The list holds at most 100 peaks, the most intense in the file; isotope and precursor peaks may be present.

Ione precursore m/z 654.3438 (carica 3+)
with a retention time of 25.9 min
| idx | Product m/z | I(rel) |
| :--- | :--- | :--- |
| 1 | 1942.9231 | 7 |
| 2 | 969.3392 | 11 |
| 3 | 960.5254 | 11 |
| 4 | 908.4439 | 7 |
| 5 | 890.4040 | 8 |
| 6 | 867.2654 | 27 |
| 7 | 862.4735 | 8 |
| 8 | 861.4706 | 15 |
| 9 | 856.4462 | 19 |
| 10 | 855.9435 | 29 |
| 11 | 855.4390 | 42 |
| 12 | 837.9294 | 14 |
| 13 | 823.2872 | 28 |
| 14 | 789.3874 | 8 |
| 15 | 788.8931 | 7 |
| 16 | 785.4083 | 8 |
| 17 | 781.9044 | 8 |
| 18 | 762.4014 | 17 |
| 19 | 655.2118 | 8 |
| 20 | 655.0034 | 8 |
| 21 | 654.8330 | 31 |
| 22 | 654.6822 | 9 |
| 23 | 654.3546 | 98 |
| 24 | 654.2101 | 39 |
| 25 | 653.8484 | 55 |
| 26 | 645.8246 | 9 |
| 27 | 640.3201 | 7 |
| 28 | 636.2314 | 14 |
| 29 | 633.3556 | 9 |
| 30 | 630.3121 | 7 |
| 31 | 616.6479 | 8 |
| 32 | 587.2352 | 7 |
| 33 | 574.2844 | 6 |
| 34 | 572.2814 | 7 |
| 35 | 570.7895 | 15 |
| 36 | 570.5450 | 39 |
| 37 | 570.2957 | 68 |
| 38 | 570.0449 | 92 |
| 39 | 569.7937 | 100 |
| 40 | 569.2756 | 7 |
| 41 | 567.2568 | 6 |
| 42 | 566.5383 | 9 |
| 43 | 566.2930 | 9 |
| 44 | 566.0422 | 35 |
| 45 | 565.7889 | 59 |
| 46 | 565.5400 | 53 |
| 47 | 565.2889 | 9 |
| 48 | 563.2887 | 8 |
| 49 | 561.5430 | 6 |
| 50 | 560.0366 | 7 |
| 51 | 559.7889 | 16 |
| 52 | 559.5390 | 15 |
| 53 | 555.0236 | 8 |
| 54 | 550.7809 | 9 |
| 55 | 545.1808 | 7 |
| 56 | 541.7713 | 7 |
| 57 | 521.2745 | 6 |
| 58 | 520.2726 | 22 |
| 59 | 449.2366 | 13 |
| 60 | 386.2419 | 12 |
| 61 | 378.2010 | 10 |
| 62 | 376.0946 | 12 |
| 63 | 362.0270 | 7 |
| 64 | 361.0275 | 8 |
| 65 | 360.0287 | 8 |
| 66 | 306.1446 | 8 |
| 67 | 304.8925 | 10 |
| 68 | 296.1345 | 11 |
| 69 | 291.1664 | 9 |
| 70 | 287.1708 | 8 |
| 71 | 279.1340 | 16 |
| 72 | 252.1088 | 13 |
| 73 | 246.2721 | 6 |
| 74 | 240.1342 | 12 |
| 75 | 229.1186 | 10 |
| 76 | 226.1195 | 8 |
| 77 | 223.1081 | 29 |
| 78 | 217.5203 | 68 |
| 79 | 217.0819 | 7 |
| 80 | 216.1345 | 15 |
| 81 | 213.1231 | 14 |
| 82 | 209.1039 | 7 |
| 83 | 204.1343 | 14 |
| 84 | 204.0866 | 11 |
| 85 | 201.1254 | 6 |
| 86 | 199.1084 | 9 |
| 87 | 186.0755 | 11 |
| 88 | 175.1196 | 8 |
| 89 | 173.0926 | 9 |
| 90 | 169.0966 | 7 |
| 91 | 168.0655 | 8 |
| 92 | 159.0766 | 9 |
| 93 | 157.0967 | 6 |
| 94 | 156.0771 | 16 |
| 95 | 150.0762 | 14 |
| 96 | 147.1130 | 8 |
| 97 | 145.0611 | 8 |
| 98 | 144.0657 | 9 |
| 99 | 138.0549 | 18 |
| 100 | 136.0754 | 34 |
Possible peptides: {"SAKVEDNEKVVEIAASSKG": 0.90}
PTMs: none
Calculated monoisotopic mass: 1960.0113 Da
Mass error: -0.9 ppm
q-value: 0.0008
Residues the ladder does not order: S1-A2, E5-D6, N7-K9, K18-G19
Annotated peaks: y6 520.2726, y8 762.4014, y9 861.4706, y2 204.1343, y16^2 837.9294, y5 449.2366, b4 386.2419, y10 960.5254, y4 378.2010, b2 159.0766, b10^2 550.7809, y3 291.1664, y7 633.3556, b3 287.1708, y9+i 862.4735, b6 630.3121, b10-18^2 541.7713, y6+i 521.2745

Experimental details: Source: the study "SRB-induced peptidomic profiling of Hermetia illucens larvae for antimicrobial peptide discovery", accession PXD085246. Source organism: Hermetia illucens. The sample: material: whole larvae; time: fifth-instar larvae, 24 h after challenge; treatment: untreated control; extract: 8 M urea lysate, ultrafiltration filtrate (peptides). Undigested sample; no protease applied. Tandem mass spectra were obtained on Q Exactive HF-X by means of HCD fragmentation.